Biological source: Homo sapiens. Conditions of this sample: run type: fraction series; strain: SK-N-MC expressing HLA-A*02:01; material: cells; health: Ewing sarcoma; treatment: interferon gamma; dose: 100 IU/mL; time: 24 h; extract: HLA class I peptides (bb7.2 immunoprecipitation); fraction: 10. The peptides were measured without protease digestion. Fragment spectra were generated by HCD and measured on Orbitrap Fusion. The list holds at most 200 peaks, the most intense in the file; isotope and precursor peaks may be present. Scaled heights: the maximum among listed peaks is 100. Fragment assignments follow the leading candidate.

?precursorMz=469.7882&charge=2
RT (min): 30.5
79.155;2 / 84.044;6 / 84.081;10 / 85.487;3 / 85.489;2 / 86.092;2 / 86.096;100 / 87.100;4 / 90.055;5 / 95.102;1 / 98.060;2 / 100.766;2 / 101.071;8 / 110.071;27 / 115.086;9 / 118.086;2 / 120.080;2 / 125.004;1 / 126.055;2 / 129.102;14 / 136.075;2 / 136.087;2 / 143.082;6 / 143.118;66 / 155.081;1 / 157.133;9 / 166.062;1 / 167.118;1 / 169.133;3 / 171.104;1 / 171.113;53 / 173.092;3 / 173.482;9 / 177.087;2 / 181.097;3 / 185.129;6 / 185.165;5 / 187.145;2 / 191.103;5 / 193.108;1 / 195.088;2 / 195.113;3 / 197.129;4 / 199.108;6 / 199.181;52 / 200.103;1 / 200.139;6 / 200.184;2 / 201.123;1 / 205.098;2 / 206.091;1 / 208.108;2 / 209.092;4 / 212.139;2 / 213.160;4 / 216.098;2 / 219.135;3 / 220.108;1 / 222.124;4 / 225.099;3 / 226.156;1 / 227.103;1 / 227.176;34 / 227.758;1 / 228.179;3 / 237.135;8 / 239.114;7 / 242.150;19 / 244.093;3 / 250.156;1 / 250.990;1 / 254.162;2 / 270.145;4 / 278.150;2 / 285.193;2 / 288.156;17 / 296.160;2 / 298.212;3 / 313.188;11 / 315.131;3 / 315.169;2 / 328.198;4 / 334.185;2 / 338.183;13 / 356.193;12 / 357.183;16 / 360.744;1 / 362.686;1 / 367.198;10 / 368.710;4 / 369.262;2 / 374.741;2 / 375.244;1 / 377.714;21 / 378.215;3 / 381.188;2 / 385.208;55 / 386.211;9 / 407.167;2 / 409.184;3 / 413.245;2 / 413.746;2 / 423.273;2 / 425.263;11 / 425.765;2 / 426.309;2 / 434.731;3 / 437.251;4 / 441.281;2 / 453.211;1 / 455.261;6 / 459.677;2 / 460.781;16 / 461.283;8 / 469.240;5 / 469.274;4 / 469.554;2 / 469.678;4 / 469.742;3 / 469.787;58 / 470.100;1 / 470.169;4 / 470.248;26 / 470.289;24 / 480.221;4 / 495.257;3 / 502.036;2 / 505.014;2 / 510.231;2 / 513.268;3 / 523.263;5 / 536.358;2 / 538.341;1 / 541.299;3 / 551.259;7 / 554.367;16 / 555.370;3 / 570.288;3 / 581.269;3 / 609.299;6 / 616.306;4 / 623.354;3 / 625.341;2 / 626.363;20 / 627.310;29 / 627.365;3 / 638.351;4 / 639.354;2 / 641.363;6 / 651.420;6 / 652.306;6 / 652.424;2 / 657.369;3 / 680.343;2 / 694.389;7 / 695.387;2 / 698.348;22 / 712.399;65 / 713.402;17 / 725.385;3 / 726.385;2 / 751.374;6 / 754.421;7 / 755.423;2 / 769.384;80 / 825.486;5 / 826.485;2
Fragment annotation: imm. Q-17 (84.044), imm. K-17 (84.081), imm. L/I (86.096), imm. L/I M+1 (87.100), y1 (90.055), imm. Q (101.071), y2-18 (173.092), y2 (191.103), a2 (199.181), a2 M+1 (200.184), b2 (227.176), b2 M+1 (228.179), y3-18 (270.145), int PPT-18 (278.150), y3 (288.156), int PPT (296.160), b3 (298.212), int AKQ (328.198), y4-18 (367.198), b7^2 (374.741), b7^2 M+1 (375.244), y4 (385.208), y4 M+1 (386.211), y8^2 (413.245), b8^2 (425.263), b8^2 M+1 (425.765), b4 (426.309), int LAKQ (441.281), prec-18^2 (460.781), prec-18^2 M+1 (461.283), prec^2 (469.787), y5-18 (495.257), y5 (513.268), b5-18 (536.358), b5 (554.367), b5 M+1 (555.370), y6-18 (623.354), y6 (641.363), b6 (651.420), b6 M+1 (652.424), y7-18 (694.389), y7-18 M+1 (695.387), y7 (712.399), y7 M+1 (713.402), y8 (825.486), y8 M+1 (826.485)
Putative peptide: LLAKQPPTA [very high]
Formula: C43H75N11O12
Precursor mass error: +2.3 ppm
Bond coverage: 8 of 8
Protein: Cytoplasmic dynein 1 light intermediate chain 1 (DYNC1LI1, Q9Y6G9)
Protein positions: 382-390
Observed mass: 937.562 Da
Residues the ladder does not order: none